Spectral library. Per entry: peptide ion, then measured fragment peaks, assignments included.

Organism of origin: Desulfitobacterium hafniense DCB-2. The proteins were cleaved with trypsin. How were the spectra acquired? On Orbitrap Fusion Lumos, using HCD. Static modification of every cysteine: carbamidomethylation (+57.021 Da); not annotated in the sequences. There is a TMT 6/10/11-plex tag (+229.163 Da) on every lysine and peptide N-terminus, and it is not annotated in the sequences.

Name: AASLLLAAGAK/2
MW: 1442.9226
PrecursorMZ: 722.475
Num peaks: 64
110.072 13
119.083 4
120.082 7
133.044 4
133.087 8
135.599 6
135.722 4
136.077 3
151.911 4
154.544 4
157.176 4
160.675 4
169.152 4
176.161 5
178.253 98
178.258 5
179.094 4
184.433 4
186.715 5
188.161 9
189.760 4
217.396 5
230.172 100 tag ion
230.180 8
248.182 5
266.155 4
266.646 8
273.214 6 a1
301.210 17 b1
326.154 4
340.164 42
343.259 5
344.216 18
344.252 8 a2
353.137 5
372.248 14 b2
376.279 30 y1
429.307 6 y2-H2O
438.274 5
447.316 10 y2
457.302 24
459.281 40 b3
494.984 5
504.339 27 y3
544.371 10 a4
554.355 9 b4-H2O
572.366 36 b4
575.377 24 y4
578.365 7
630.348 5
646.414 27 y5
653.427 9
679.322 15
685.451 37 b5
759.502 14 y6
783.949 6
798.536 32 b6
869.573 23 b7
872.582 15 y7
940.610 9 b8
972.588 7
1285.818 10
1286.816 19
1407.138 6
Conf.: 99%

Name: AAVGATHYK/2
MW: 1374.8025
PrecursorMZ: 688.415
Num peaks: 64
110.072 14 immonium H
155.128 3
159.134 4
173.151 7
175.158 3
176.161 7
178.248 8
178.255 23
186.155 4
188.161 11
230.172 100 tag ion
230.179 6
239.116 4 internal-TH
273.137 4 internal-HY-CO
273.215 18 a1
301.132 9 internal-HY
301.210 37 b1
310.155 3 internal-ATH
313.247 3
315.263 3
344.253 17 a2
349.165 3
367.175 4 internal-GATH
372.248 58 b2
376.280 33 y1
384.227 3
402.181 3 internal-THY
443.323 17 a3
466.244 3
471.318 33 b3
509.287 4
518.277 3
519.276 5
528.340 30 b4
537.283 4
539.345 51 y2
571.382 11 a5
599.378 27 b5
619.326 3
656.399 6
672.431 10 a6
676.405 25 y3
682.416 10 b6-H2O
700.426 32 b6
777.452 13 y4
809.491 14 a7
819.475 5 b7-H2O
837.485 16 b7
846.454 4
848.491 5 y5
905.513 27 y6
972.556 3 a8
1000.551 8 b8
1004.582 11 y7
1017.573 3
1018.560 6
1075.617 14 y8
1146.657 10
1199.688 4
1200.676 6
1203.682 3
1217.695 31
1218.693 32
1221.702 20
Conf.: 99%

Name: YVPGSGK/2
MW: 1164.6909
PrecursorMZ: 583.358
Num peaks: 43
136.078 2 immonium Y
155.084 2 internal-PG
159.135 1
175.159 2
176.162 9
188.162 10
207.116 1
229.170 1
229.189 2
230.173 97 tag ion
235.111 1
242.117 1 internal-PGS
275.175 2
299.139 1 internal-PGSG
317.150 1
337.710 3 y5^2
362.209 1
365.244 41 a1
376.281 7 y1
392.236 1
392.255 4
393.239 100 b1
419.231 2
433.303 9 y2
445.247 2
448.319 1
464.314 20 a2
492.309 34 b2
499.259 1
516.285 12
520.292 1
520.337 9 y3
577.359 13 y4
615.355 2
646.385 1 b4
656.402 3 y5-H2O
674.412 83 y5
733.418 1 b5
773.482 10 y6
808.451 1
936.548 2
1007.585 11
1011.592 1
Conf.: 99%

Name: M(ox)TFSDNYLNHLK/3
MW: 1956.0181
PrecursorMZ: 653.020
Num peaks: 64
110.072 69 immonium H
120.082 10 immonium F
136.077 83 immonium Y
166.062 6
178.254 31
224.116 6 internal-NH-CO
230.172 70 tag ion
235.085 8
235.121 10
240.136 7
252.111 11 internal-NH
260.207 6
268.132 18
275.192 8
289.189 14
302.120 6
313.210 10
313.716 19 y3^2
343.258 15
344.706 7
362.225 7 y4-NH3^2
367.201 13
369.712 9
376.279 100 y1
377.209 10 b1
380.243 18
389.249 17
433.301 31
478.258 9 b2
489.365 85 y2
490.324 10
505.243 11 internal-NYLN
531.756 9
532.370 11
540.762 10
561.328 8 b3-CH4SO
577.372 14
591.372 14
604.367 18
618.807 22
625.327 11 b3
626.011 9
626.425 29 y3
648.361 9 b4-CH4SO
723.442 11 y4-NH3
740.468 35 y4
740.899 6
763.389 39 b5-CH4SO
825.485 15
826.487 23
827.387 19 b5
853.554 11 y5
877.434 58 b6-CH4SO
919.550 8
941.432 32 b6
1012.501 10
1040.498 26 b7-CH4SO
1080.518 12
1104.496 9 b7
1151.590 6
1153.585 8 b8-CH4SO
1179.583 10
1236.605 9
1267.627 7 b9-CH4SO
Conf.: 99%